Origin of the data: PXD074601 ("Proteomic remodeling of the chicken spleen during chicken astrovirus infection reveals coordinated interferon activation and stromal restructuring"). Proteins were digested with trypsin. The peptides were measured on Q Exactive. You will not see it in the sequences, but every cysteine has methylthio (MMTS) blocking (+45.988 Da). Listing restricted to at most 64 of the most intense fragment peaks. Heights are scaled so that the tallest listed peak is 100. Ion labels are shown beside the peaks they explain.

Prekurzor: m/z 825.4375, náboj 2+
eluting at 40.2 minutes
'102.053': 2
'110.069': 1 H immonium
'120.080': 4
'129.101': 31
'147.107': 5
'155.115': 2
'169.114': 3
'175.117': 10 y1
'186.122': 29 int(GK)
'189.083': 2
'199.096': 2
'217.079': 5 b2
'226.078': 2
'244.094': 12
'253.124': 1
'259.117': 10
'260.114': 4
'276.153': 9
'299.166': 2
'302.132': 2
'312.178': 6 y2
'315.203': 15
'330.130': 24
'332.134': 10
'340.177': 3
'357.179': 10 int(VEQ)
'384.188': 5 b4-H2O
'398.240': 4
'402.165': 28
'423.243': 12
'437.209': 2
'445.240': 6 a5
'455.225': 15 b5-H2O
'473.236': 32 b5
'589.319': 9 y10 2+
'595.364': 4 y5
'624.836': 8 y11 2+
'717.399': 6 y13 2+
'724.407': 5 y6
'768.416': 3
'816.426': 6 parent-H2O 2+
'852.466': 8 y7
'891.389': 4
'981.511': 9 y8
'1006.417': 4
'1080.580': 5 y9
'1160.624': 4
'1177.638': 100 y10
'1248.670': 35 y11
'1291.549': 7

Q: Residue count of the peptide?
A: Number of residues: 15.

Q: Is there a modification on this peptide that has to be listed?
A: No, nothing to report.

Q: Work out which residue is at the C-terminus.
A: It is arginine (R).

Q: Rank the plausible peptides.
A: DTGKAPVEQEVAIHR
Confidence: very strong, 99%

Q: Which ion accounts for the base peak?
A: The peak at m/z 1177.638 is y10: the last 10 residues (PVEQEVAIHR), charge 1+.

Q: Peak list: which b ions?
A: b2 and b5.

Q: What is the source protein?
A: Small ribosomal subunit protein uS10 (RPS20, F1NH93), residues 5 to 19.

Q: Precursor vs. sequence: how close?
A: The theoretical value, m/z 825.4339, yields a relative error of +4.3 ppm.